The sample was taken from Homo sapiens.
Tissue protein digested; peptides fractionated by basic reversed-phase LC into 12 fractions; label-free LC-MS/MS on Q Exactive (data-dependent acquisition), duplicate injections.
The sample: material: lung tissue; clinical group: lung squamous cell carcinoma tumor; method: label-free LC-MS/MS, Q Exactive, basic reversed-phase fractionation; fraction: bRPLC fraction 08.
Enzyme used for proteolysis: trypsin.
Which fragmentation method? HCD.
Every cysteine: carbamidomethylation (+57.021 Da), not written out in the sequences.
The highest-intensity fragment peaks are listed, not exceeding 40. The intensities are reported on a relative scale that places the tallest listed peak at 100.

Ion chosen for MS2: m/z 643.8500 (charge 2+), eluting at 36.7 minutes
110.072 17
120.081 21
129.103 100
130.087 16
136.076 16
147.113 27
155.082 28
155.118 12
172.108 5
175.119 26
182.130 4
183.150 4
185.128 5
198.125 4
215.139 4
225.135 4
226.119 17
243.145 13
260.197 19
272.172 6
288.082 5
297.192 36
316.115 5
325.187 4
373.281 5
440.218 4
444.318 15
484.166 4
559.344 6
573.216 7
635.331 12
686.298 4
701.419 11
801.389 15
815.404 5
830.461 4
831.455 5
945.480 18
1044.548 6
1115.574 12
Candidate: [+43.0058]-KAVDEAADALLK
Assignment confidence: 99%
Mods: carbamylation on the N-terminus
Precursor error: -1.8 ppm
Bond coverage: 10 of 11
Protein match: MICOS complex subunit MIC60 (IMMT, Q16891)
Residues: 286-297
Neutral mass: 1285.685 Da
Residues whose order the peaks leave open: none
Peaks accounted for: 147.113 [y1]; 260.197 [y2]; 373.281 [y3]; 444.318 [y4]; 559.344 [y5]; 701.419 [y7]; 830.461 [y8]; 945.480 [y9]; 1044.548 [y10]; 172.108 [b1]; 243.145 [b2]; 129.103 [y1-H2O]; 130.087 [y1-NH3]; 225.135 [b2-H2O]; 226.119 [b2-NH3]; 325.187 [b3-NH3]; 440.218 [b4-NH3]; 635.331 [prec-NH3^2+]; 316.115 [int DEA]